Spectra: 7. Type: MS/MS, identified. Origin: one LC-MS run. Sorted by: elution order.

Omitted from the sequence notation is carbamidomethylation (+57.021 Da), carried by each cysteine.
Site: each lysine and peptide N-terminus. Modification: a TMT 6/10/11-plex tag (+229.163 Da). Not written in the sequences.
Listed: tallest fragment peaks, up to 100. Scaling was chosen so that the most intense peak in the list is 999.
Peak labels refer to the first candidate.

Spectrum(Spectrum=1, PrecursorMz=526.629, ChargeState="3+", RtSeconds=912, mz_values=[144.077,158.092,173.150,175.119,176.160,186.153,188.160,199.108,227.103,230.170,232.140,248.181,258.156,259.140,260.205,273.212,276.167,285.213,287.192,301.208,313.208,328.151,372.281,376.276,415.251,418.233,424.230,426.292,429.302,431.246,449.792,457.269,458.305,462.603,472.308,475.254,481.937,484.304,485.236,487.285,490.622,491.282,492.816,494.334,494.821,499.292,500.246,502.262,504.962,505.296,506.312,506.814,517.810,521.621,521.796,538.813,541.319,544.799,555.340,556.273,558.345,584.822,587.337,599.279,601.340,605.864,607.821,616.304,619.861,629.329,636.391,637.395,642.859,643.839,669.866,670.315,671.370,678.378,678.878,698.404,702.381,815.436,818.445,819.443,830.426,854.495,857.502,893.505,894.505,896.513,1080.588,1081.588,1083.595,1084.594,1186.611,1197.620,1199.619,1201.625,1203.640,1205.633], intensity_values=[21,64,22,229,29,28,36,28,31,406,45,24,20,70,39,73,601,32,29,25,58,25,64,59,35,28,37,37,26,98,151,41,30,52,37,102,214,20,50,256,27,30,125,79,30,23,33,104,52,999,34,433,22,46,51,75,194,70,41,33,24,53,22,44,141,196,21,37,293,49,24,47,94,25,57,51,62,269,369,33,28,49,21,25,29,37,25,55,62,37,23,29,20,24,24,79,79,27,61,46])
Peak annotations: 175.119 is y1 +R, 276.167 is y2 +T, 502.262 is y4 +PE, 616.304 is y5 +N, 487.285 is y6 2+ +K, 544.799 is y7 2+ +D, 601.340 is y8 2+ +L, 538.813 is b5 2+, 587.337 is b6 2+ +P, 702.381 is b8 2+ +ET, 158.092 is y1-NH3, 258.156 is y2-H2O, 259.140 is y2-NH3, 485.236 is y4-NH3, 599.279 is y5-NH3, 426.292 is b2-CH4SO, 541.319 is b3-CH4SO, 642.859 is b7-H2O 2+, 505.296 is p-CH4SO 3+, 328.151 is int PET, 698.404 is int KNPE, 230.170 is whole tag
Call: M(ox)LDKNPETR
How sure: confident
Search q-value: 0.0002; Protein match: Calcium/calmodulin-dependent protein kinase kinase 1 (Camkk1, P97756); Organism: Rattus norvegicus

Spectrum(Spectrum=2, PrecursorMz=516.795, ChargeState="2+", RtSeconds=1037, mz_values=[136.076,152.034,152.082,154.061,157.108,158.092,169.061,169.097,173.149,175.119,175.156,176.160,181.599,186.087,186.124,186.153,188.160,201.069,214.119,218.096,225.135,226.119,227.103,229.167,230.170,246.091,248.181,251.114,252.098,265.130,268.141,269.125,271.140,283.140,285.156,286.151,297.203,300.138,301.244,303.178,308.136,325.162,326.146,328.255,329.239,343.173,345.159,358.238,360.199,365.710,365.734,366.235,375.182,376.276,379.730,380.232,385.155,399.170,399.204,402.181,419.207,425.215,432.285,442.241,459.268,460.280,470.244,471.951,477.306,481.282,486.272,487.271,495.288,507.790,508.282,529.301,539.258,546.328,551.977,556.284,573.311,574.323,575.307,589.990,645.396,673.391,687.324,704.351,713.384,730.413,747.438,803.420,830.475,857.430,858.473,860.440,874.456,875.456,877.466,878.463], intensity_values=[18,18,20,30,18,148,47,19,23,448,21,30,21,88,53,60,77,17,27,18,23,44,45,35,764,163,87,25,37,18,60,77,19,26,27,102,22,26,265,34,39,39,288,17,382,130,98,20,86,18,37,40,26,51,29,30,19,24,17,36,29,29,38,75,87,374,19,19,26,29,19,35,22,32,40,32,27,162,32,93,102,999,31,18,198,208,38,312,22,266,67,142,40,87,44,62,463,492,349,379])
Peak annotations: 175.119 is y1 +R, 303.178 is y2 +Q, 360.199 is y3 +G, 459.268 is y4 +V, 573.311 is y5 +N, 704.351 is y6 +M, 329.239 is b1 +V, 460.280 is b2 +M, 574.323 is b3 +N, 673.391 is b4 +V, 730.413 is b5 +G, 858.473 is b6 +Q, 157.108 is y1-H2O, 158.092 is y1-NH3, 286.151 is y2-NH3, 343.173 is y3-NH3, 442.241 is y4-NH3, 556.284 is y5-NH3, 687.324 is y6-NH3, 713.384 is b5-NH3, 301.244 is a1, 432.285 is a2, 546.328 is a3, 645.396 is a4, 830.475 is a6, 507.790 is p-H2O 2+, 508.282 is p-NH3 2+, 186.087 is int GQ, 186.124 is int NV-CO, 214.119 is int NV, 218.096 is int MN-CO, 246.091 is int MN, 271.140 is int NVG, 285.156 is int VGQ, 345.159 is int MNV, 402.181 is int MNVG, 230.170 is whole tag
Call: VMNVGQR
How sure: confident
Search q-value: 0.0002; Protein match: 6-phosphofructo-2-kinase/fructose-2,6-bisphosphatase 2 (Pfkfb2, Q9JJH5); Organism: Rattus norvegicus

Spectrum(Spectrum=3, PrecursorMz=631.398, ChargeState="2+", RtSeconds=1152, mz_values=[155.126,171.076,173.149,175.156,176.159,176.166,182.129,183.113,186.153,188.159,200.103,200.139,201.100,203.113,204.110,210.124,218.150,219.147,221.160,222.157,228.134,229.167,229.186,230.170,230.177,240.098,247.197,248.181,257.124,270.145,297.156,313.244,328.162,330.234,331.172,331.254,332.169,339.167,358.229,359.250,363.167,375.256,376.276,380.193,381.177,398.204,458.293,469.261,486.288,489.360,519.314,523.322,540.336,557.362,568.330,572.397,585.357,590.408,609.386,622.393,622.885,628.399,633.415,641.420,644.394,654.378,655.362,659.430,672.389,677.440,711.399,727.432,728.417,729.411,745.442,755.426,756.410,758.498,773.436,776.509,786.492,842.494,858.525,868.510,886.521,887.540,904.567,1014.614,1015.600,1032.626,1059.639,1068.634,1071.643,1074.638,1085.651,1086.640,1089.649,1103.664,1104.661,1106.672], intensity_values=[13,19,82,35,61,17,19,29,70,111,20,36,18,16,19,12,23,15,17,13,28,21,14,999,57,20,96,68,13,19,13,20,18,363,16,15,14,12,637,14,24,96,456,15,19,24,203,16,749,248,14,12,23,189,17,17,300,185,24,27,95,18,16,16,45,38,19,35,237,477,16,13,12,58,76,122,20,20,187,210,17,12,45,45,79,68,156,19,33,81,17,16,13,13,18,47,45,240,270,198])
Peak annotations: 376.276 is y1 +K, 489.360 is y2 +L, 590.408 is y3 +T, 677.440 is y4 +S, 776.509 is y5 +V, 904.567 is y6 +Q, 358.229 is b1 +Q, 486.288 is b2 +Q, 585.357 is b3 +V, 672.389 is b4 +S, 773.436 is b5 +T, 886.521 is b6 +L, 359.250 is y1-NH3, 572.397 is y3-H2O, 659.430 is y4-H2O, 758.498 is y5-H2O, 887.540 is y6-NH3, 469.261 is b2-NH3, 568.330 is b3-NH3, 654.378 is b4-H2O, 655.362 is b4-NH3, 755.426 is b5-H2O, 756.410 is b5-NH3, 868.510 is b6-H2O, 330.234 is a1, 458.293 is a2, 557.362 is a3, 644.394 is a4, 745.442 is a5, 858.525 is a6, 622.393 is p-H2O 2+, 622.885 is p-NH3 2+, 200.139 is int QV-CO, 228.134 is int QV, 230.170 is whole tag
Call: QQVSTLK
How sure: confident
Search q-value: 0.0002; Protein match: General vesicular transport factor p115 (Uso1, P41542); Organism: Rattus norvegicus

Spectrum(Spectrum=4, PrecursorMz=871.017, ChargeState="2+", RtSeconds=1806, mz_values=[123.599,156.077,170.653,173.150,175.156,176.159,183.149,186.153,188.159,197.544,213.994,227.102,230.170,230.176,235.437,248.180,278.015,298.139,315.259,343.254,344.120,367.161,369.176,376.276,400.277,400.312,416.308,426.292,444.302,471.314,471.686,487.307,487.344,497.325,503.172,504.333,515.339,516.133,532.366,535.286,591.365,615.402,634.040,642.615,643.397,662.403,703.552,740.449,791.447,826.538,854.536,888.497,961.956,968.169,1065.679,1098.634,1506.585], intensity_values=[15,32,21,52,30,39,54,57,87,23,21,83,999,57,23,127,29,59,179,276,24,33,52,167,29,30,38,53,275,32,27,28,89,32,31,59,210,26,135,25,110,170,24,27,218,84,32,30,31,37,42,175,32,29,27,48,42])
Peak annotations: 376.276 is y1 +K, 504.333 is y2 +Q, 591.365 is y3 +S, 662.403 is y4 +A, 791.447 is y5 +E, 888.497 is y6 +P, 1098.634 is y8 +PL, 343.254 is b1 +L, 444.302 is b2 +T, 515.339 is b3 +A, 643.397 is b4 +Q, 740.449 is b5 +P, 487.307 is y2-NH3, 426.292 is b2-H2O, 497.325 is b3-H2O, 315.259 is a1, 416.308 is a2, 487.344 is a3, 615.402 is a4, 227.102 is int PE, 298.139 is int PEA, 230.170 is whole tag
Call: LTAQPLPEASQK
How sure: confident
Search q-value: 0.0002; Protein match: Neural proliferation differentiation and control protein 1 (Npdc1, F7EWX9); Organism: Rattus norvegicus

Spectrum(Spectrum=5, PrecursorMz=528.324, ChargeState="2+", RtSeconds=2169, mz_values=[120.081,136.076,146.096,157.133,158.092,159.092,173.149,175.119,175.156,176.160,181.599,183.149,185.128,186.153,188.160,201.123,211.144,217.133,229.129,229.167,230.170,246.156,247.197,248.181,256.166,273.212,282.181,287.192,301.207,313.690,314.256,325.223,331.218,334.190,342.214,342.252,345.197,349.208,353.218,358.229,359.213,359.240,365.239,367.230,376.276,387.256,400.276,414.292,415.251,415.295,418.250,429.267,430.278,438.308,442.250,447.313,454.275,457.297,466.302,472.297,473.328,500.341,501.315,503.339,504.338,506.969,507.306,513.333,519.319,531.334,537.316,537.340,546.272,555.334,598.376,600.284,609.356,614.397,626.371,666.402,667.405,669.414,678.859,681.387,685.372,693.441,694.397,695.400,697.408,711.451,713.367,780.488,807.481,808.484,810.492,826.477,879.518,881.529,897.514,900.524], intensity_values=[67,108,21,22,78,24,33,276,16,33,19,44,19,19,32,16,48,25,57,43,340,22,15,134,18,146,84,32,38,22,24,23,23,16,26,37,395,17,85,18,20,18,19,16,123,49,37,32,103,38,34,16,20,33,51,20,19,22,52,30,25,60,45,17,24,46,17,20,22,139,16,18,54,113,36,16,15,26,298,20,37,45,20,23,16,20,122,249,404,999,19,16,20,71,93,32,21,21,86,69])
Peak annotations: 175.119 is y1 +R, 246.156 is y2 +A, 359.240 is y3 +L, 430.278 is y4 +A, 501.315 is y5 +A, 614.397 is y6 +L, 711.451 is y7 +P, 345.197 is b1 +D, 442.250 is b2 +P, 555.334 is b3 +L, 626.371 is b4 +A, 697.408 is b5 +A, 810.492 is b6 +L, 881.529 is b7 +A, 158.092 is y1-NH3, 229.129 is y2-NH3, 342.214 is y3-NH3, 598.376 is a4, 669.414 is a5, 519.319 is p-H2O 2+, 157.133 is int LA-CO, 183.149 is int PL-CO, 185.128 is int LA, 211.144 is int PL, 256.166 is int LAA, 282.181 is int PLA, 353.218 is int PLAA, 466.302 is int PLAAL, 537.340 is int PLAALA, 230.170 is whole tag
Call: DPLAALAR
How sure: confident
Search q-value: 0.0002; Protein match: Sperm antigen with calponin homology and coiled-coil domains 1 (Specc1, A0A0G2K5D7); Organism: Rattus norvegicus

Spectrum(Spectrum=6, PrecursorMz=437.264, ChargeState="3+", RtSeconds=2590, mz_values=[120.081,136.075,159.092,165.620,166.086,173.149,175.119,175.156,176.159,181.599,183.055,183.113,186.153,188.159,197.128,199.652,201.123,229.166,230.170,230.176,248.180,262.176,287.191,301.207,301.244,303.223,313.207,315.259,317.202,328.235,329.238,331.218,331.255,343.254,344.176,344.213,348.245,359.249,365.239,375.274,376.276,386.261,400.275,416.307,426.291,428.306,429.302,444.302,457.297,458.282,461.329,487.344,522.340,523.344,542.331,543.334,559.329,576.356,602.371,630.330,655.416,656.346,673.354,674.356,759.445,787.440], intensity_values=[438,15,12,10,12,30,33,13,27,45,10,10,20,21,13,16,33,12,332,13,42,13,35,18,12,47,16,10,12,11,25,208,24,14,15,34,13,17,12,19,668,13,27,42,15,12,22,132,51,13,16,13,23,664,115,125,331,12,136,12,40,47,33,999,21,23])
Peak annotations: 376.276 is y1 +K, 523.344 is y2 +F, 262.176 is y2 2+, 331.218 is b1 +T, 444.302 is b2 +I, 559.329 is b3 +D, 674.356 is b4 +D, 787.440 is b5 +I, 359.249 is y1-NH3, 426.291 is b2-H2O, 656.346 is b4-H2O, 303.223 is a1, 416.307 is a2, 759.445 is a5, 120.081 is imm(F), 230.170 is whole tag
Call: TIDDIFK
How sure: probable
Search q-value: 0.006; Protein match: Inactive phospholipase C-like protein 1 (Plcl1, Q62688); Organism: Rattus norvegicus

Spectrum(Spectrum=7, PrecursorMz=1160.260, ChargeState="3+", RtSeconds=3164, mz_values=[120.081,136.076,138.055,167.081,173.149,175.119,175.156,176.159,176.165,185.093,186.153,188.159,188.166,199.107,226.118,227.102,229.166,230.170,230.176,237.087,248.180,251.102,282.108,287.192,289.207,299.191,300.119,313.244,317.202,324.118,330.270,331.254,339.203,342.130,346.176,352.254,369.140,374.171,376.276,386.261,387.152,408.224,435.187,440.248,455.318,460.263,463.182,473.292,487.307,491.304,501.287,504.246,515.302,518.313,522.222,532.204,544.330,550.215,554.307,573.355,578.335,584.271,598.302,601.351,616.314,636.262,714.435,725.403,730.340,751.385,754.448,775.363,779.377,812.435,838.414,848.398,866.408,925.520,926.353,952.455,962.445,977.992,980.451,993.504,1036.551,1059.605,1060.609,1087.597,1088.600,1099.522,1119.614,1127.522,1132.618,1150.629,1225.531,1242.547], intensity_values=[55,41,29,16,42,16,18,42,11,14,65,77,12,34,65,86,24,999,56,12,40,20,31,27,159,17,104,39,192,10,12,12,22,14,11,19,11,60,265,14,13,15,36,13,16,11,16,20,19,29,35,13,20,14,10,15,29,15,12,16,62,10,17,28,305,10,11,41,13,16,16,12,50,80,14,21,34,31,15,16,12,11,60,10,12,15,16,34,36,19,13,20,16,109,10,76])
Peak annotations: 376.276 is y1 +K, 491.304 is y2 +D, 578.335 is y3 +S, 725.403 is y4 +F, 812.435 is y5 +S, 925.520 is y6 +L, 1150.629 is y8 +PQ, 754.448 is y9 2+ +K, 993.504 is y21 3+, 317.202 is b1 +S, 501.287 is b3 +PS, 616.314 is b4 +D, 779.377 is b5 +Y, 866.408 is b6 +S, 980.451 is b7 +N, 1127.522 is b8 +F, 1242.547 is b9 +D, 1036.551 is y7-NH3, 1132.618 is y8-H2O, 598.302 is b4-H2O, 848.398 is b6-H2O, 962.445 is b7-H2O, 1225.531 is b9-NH3, 289.207 is a1, 386.261 is a2, 473.292 is a3, 751.385 is a5, 838.414 is a6, 952.455 is a7, 1099.522 is a8, 167.081 is int PS-H2O, 185.093 is int PS, 199.107 is int PE-CO, 226.118 is int PQ, 227.102 is int PE, 251.102 is int YS, 282.108 is int PSD-H2O, 300.119 is int PSD, 324.118 is int DPE-H2O, 339.203 is int PQL, 342.130 is int DPE, 374.171 is int PEF, 455.318 is int KP, 463.182 is int PSDY, 487.307 is int EK, 504.246 is int EFLN, 550.215 is int PSDYS, 601.351 is int NEK, 714.435 is int LNEK, 730.340 is int PEFLNE, 120.081 is imm(F), 136.076 is imm(Y), 230.170 is whole tag
Call: SPSDYSNFDPEFLNEKPQLSFSDK
How sure: confident
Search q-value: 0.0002; Protein match: Protein kinase C delta type (Prkcd, P09215); Organism: Rattus norvegicus

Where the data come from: The sample under study is from Rattus norvegicus. Peptides were produced with trypsin as the protease. Note that the data were acquired on Orbitrap Fusion with HCD fragmentation.